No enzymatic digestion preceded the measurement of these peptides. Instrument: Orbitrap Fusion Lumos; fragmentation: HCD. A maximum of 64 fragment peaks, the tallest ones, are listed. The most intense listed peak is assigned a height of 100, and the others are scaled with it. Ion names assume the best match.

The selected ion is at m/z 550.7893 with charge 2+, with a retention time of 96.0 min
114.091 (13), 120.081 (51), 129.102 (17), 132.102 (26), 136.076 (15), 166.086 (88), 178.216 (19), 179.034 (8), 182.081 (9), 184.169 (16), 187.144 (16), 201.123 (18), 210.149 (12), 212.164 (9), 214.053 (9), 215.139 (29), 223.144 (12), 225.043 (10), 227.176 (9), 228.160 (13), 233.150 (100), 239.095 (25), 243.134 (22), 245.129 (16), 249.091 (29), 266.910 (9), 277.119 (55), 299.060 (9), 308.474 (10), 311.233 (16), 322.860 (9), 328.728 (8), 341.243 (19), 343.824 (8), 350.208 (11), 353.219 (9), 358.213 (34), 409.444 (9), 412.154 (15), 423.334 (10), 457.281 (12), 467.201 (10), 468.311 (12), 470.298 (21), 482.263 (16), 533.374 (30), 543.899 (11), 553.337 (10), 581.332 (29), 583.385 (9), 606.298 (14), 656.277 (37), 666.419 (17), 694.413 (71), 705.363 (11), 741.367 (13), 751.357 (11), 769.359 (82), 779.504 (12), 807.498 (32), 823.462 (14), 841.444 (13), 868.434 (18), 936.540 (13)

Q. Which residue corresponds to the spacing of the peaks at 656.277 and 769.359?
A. Gap 113.082: leucine or isoleucine (L/I), residue mass 113.084.

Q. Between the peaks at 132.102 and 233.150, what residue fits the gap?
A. The spacing of 101.048 matches threonine (T), whose residue mass is 101.048.

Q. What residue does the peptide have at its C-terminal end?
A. L/I = leucine or isoleucine.

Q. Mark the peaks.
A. 132.102 (y1 +L) | 233.150 (y2 +T) | 249.091 (b2 +TM[Oxidation]) | 412.154 (b3 +Y) | 656.277 (b5 +PF) | 769.359 (b6 +I) | 868.434 (b7 +V) | 114.091 (y1-H2O) | 215.139 (y2-H2O) | 705.363 (b6-CH4SO) | 741.367 (a6) | 358.213 (int PFI) | 457.281 (int PFIV) | 120.081 (imm(F)) | 136.076 (imm(Y))

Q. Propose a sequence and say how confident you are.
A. {"TM[Oxidation]YPFIVTL": "99%"}

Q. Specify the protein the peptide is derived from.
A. Zinc finger protein 449 (ZNF449, Q6P9G9), residues 244 to 252.

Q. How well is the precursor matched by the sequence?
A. Calculation gives m/z 550.7885, hence an error of +1.5 ppm.

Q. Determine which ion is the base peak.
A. m/z 233.150 represents y2, namely the last 2 residues (TL), charge 1+.